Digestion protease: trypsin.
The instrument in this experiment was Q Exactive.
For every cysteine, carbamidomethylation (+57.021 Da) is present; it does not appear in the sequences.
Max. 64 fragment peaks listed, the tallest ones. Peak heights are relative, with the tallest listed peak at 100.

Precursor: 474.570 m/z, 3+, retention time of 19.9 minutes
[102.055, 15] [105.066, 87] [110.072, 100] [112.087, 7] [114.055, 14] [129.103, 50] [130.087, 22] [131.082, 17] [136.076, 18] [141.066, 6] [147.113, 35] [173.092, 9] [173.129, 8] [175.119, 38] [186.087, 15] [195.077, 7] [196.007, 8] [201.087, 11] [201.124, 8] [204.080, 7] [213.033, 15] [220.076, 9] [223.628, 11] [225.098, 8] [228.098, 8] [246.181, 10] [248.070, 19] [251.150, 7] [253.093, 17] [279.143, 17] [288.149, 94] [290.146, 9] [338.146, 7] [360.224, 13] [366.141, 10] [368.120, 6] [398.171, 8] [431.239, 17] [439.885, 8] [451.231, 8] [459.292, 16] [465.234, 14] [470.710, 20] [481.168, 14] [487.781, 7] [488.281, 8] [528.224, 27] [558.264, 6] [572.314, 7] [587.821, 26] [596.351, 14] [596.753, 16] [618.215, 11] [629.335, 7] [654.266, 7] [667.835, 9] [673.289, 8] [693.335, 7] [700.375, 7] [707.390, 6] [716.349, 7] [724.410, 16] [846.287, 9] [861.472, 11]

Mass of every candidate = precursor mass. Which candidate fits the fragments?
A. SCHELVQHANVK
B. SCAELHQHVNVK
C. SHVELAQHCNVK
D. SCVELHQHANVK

Answer B: SCAELHQHVNVK. Matched b and y ions: 6 for A, 12 for B, 5 for C and 6 for D.

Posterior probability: 99%
Identified fragments: 102.055 immonium E, 110.072 immonium H, 129.103 y1-H2O, 130.087 y1-NH3, 147.113 y1, 220.076 a2, 246.181 y2, 248.070 b2, 360.224 y3, 431.239 y7++, 451.231 int. AELH, 459.292 y4, 487.781 y8++, 488.281 y8++ isotope, 587.821 y10++, 596.351 y5, 667.835 y11++, 707.390 y6-NH3, 724.410 y6, 861.472 y7